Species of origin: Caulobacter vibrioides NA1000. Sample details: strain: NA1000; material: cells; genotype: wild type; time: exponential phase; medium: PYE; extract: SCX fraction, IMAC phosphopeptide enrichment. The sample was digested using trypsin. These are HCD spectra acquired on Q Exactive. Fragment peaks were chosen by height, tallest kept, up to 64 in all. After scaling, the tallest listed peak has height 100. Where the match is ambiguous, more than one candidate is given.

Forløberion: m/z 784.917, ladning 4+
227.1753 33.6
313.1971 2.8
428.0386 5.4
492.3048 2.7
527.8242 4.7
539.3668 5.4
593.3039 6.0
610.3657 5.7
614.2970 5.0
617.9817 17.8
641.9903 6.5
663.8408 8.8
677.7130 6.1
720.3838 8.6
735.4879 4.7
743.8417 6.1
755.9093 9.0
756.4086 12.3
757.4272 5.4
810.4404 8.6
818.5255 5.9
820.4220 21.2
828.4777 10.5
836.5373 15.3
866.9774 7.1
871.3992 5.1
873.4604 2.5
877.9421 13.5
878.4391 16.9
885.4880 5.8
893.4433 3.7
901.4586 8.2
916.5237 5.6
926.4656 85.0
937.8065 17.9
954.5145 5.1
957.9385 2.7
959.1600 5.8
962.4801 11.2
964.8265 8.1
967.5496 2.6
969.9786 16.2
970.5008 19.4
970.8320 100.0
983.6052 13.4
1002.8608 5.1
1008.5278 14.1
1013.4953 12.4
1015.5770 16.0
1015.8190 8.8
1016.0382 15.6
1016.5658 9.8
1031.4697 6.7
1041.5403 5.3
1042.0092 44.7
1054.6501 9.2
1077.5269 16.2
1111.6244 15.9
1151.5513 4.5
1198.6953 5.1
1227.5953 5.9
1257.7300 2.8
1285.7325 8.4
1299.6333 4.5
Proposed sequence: IIVGRPVTFAGSSPDEALALTRYEAAFER
Conf.: near certain, 99%
Also possible: none in contention
Explained intensity: 69%; Backbone bonds with an ion: 17 of 28; Measured neutral mass: 3135.639 Da; Order not shown by the fragments: G4-R5, P6-V7, A19-E24, A25-R29
Ions assigned: b2 at 227.18; int(VGR) at 313.20; b9^2 at 492.30; b10^2 at 527.82; b5 at 539.37; y5 at 593.30; y16^3 at 617.98; y11^2 at 663.84; y12^2 at 720.38; b7 at 735.49; y13^2 at 755.91; y13^2 isotope at 756.41; b8-H2O at 818.53; y14^2 at 820.42; b8 at 836.54; y15^2 at 877.94; y15^2 isotope at 878.44; y16^2 at 926.47; y26^3 at 937.81; y17^2 at 969.98; y27^3 at 970.83; b9 at 983.61; y28^3 at 1008.53; y18^2 at 1013.50; y19^2 at 1042.01; b10 at 1054.65; y20^2 at 1077.53; b12 at 1198.70; a13 at 1257.73; b13 at 1285.73; y24^2 at 1299.63